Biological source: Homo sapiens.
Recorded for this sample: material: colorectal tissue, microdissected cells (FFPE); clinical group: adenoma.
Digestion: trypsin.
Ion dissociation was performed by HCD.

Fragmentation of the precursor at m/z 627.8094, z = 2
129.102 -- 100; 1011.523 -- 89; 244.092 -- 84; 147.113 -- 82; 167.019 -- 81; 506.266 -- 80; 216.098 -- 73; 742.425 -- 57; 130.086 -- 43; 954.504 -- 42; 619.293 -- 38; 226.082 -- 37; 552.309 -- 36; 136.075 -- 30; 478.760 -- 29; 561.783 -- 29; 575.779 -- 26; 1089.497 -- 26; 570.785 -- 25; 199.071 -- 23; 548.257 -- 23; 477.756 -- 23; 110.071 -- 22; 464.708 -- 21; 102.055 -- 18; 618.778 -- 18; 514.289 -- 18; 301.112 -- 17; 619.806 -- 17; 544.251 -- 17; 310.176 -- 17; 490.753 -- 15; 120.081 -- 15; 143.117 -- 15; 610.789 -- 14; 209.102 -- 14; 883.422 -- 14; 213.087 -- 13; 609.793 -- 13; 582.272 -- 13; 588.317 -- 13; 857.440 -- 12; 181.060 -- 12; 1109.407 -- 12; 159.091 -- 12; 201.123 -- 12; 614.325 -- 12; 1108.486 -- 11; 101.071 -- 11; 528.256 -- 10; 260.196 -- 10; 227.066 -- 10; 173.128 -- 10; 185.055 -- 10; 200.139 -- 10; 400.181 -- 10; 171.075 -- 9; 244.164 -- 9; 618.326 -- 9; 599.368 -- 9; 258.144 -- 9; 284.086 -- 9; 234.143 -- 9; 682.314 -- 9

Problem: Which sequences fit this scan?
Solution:
1. NEGPDYRLYK (secure, 99%)

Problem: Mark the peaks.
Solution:
129.102  y1-H2O
1011.523  y8
244.092  b2
147.113  y1
506.266  y8^2
216.098  a2
742.425  y5
130.086  y1-NH3
954.504  y7
619.293  precursor-NH3^2
226.082  b2-H2O
136.075  Imm-Y
561.783  y9-H2O^2
570.785  y9^2
477.756  y7^2
464.708  b8-NH3^2
102.055  Imm-E
301.112  b3
310.176  y2
213.087  internal-PD
857.440  y6
227.066  b2-NH3
284.086  b3-NH3

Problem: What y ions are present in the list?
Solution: y1, y2, y5, y6, y7, y8 and y9.

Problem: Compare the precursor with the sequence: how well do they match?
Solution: Error +0.2 ppm vs. calculated m/z 627.8093.

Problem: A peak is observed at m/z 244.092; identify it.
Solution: Identity of m/z 244.092: b2 - the first 2 residues (NE), charge 1+.